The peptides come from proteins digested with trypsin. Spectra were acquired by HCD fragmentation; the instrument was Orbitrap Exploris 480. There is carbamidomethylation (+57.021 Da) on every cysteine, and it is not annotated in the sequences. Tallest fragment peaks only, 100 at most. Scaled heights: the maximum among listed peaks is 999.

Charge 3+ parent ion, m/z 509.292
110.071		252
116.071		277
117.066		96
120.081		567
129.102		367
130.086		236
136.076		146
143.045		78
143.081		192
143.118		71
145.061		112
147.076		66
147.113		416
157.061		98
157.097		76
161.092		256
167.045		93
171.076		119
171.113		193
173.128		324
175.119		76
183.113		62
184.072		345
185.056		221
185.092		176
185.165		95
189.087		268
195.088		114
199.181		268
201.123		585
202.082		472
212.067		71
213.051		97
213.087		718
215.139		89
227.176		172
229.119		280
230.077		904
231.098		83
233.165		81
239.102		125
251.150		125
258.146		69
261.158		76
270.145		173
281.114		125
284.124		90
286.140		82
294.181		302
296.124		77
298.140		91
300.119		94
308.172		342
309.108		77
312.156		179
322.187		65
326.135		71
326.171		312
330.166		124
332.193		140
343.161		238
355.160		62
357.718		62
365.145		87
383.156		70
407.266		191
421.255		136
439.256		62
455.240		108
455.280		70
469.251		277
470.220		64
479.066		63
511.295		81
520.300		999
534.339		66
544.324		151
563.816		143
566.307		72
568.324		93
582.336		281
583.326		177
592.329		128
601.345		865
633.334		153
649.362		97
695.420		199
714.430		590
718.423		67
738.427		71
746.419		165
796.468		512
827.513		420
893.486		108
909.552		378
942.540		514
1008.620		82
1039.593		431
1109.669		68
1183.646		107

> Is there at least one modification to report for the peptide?
No, none.

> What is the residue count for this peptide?
Residues: 15.

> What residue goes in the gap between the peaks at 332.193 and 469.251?
Delta = 137.058; match: histidine (H) (residue mass 137.059).

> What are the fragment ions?
110.071 imm H, 129.102 y_1-H2O, 130.086 y_1-NH3, 147.113 y_1, 161.092 a_2, 171.076 b_2-H2O, 189.087 b_2, 261.158 y_3, 270.145 b_3-H2O, 312.156 internal-TVE-H2O, 322.187 internal-LHA, 330.166 internal-TVE, 332.193 y_4, 455.280 y_9++, 469.251 y_5, 582.336 y_6, 695.420 y_7, 796.468 y_8, 909.552 y_9, 1008.620 y_10, 1109.669 y_11

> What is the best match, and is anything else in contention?
STVETVLTILHAGGK
Chance of being right: 0.99

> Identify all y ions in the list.
y1, y3, y4, y5, y6, y7, y8, y9, y10 and y11.

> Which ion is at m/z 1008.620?
m/z 1008.620 is assigned as y_10, that is, the last 10 residues (VLTILHAGGK), charge 1+.

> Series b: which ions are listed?
b2.

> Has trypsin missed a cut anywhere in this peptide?
No site was missed.